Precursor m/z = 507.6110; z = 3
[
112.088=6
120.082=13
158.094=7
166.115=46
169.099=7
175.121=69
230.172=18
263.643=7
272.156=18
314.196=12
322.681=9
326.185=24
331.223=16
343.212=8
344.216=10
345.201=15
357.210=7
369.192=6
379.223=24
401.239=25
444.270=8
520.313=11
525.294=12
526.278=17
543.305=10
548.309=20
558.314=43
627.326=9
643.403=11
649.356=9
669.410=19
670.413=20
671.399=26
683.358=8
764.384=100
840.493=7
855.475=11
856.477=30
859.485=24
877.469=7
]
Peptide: (tmt)-NGFTDITPDRR
Reliability: 0.99
Chemical formula: C62[13C]4H106N19[15N]O21 | Theoretical neutral mass: 1519.7946 Da | Precursor error: +10.9 ppm | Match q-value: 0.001 | Protein: L-lactate permease (Dhaf_3390, B8G2Q8) | Residues: 93-103 | Measured neutral mass: 1519.811 Da
Peak assignments: 112.088 = R-NH3 immonium | 120.082 = F immonium | 158.094 = y1-NH3 | 166.115 = y2^2+ | 175.121 = y1 | 230.172 = whole tag | 263.643 = y4-NH3^2+ | 272.156 = y4^2+ | 314.196 = y2-NH3 | 322.681 = y5^2+ | 331.223 = y2 | 344.216 = b1 | 369.192 = internal-PDR | 379.223 = y6^2+ | 401.239 = b2 | 520.313 = a3 | 525.294 = y4-H2O | 526.278 = y4-NH3 | 543.305 = y4 | 548.309 = b3 | 627.326 = y5-NH3 | 649.356 = b4 | 764.384 = b5 | 877.469 = b6

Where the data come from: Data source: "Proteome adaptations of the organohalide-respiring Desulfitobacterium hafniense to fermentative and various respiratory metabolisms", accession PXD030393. The sample is from Desulfitobacterium hafniense DCB-2. Recorded for this sample: strain: DCB-2; material: cells; extract: OFF-Gel peptide fraction; fraction: 08. Peptides were produced with trypsin as the protease. Fragmentation was carried out by HCD, with Orbitrap Fusion Lumos as the instrument.